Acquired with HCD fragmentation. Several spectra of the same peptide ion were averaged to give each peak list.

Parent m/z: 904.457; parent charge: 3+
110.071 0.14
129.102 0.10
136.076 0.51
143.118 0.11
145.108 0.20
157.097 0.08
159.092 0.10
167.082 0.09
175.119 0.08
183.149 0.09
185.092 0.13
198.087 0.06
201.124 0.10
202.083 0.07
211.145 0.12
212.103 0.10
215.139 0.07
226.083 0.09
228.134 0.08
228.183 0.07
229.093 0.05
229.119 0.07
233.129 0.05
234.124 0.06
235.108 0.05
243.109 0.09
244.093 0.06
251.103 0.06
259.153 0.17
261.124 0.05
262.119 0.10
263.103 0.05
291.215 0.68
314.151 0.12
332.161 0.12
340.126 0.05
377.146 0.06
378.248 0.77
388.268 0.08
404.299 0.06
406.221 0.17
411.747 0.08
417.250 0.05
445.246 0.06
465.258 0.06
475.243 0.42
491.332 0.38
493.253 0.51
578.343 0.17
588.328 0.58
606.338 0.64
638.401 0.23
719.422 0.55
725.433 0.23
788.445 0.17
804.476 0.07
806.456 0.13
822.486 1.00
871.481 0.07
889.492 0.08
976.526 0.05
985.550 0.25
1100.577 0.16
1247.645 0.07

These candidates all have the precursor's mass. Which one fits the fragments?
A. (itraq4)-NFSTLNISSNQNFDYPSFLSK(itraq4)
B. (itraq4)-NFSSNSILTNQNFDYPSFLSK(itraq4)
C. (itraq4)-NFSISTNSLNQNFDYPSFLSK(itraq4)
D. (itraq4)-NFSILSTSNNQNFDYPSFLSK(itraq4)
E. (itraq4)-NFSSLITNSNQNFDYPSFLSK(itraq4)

Best fit: D

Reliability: 99%
Peak assignments: immonium Y = 136.076; whole tag = 145.108; int(PS-28) = 157.097; int(PS-18) = 167.082; int(PS) = 185.092; int(SI) = 201.124; int(SN) = 202.083; int(NN) = 229.093; int(YP-28) = 233.129; int(NF-28) = 234.124; int(FS) = 235.108; int(NQ) = 243.109; b1 = 259.153; int(YP) = 261.124; int(NF) = 262.119; int(FD) = 263.103; y1 = 291.215; int(PSF-18) = 314.151; int(PSF) = 332.161; int(NFD) = 377.146; y2 = 378.248; b2 = 406.221; y6^2+ = 411.747; int(PSFL) = 445.246; a3 = 465.258; b3-18 = 475.243; y3 = 491.332; b3 = 493.253; a4 = 578.343; b4-18 = 588.328; b4 = 606.338; y4 = 638.401; b5 = 719.422; y5 = 725.433; b6-18 = 788.445; y6-18 = 804.476; b6 = 806.456; y6 = 822.486; b7-18 = 889.492; b8-18 = 976.526; y7 = 985.550; y8 = 1100.577; y9 = 1247.645